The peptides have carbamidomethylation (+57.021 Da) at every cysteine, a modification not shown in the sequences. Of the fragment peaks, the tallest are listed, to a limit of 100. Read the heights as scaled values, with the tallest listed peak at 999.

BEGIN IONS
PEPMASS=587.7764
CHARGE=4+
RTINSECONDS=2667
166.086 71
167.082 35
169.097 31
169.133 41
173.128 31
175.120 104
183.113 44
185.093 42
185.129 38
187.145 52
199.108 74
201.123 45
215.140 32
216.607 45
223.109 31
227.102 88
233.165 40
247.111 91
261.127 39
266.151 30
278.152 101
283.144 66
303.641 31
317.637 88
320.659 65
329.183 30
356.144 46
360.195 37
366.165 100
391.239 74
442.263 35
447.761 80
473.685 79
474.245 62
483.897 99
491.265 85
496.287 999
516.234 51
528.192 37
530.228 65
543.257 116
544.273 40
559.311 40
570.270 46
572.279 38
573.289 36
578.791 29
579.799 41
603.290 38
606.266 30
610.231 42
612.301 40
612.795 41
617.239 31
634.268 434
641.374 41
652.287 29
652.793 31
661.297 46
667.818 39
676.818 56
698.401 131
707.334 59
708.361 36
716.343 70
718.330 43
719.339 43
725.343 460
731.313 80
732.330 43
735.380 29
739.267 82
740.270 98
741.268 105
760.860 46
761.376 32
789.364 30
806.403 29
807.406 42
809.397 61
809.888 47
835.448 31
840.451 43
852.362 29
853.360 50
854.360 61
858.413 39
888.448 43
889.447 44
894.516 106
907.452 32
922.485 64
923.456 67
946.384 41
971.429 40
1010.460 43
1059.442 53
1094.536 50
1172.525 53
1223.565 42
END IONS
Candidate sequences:
  VM(+15.99)LNCPPAPEEGDSHGHILMK (0.99)
Calculated mass: 2347.0759 Da; Error: +0.2 ppm; Source protein: Uncharacterized protein (Esi_0067_0079, D7G5T2); Location: 87-107; Observed mass: 2347.076 Da; Residues whose order the peaks leave open: V1-M2, G12-D13, H17-I18, M20-K21
Labelled peaks: y13^2 725.34 | b5 634.27 | y6 698.40 | y2 278.15 | y13^3 483.90 | b2 247.11 | b6 731.31 | y3 391.24 | y13-18^2 716.34 | y8 922.49 | b4 474.25 | b16^2 854.36 | y15^2 809.40 | y12^2 676.82 | y10 1094.54 | y14^2 760.86 | b5-64 570.27 | int. PEE 356.14 | b2-64 183.11 | y11 1223.57 | y5 641.37 | y11^2 612.30 | y12-18^2 667.82 | y2-17 261.13 | y11-18^2 603.29 | y16^3 572.28 | int. PEEGD 528.19 | b3 360.20 | y7 835.45 | b5-17 617.24 | int. PPA 266.15

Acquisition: Species: Ectocarpus siliculosus. Sample details: strain: Ec32; material: histones from isolated nuclei; extract: acid-extracted histones, SDS-PAGE gel band, protease digest. enzyme=trypsin. MS instrument: Q Exactive HF-X | fragmentation: HCD.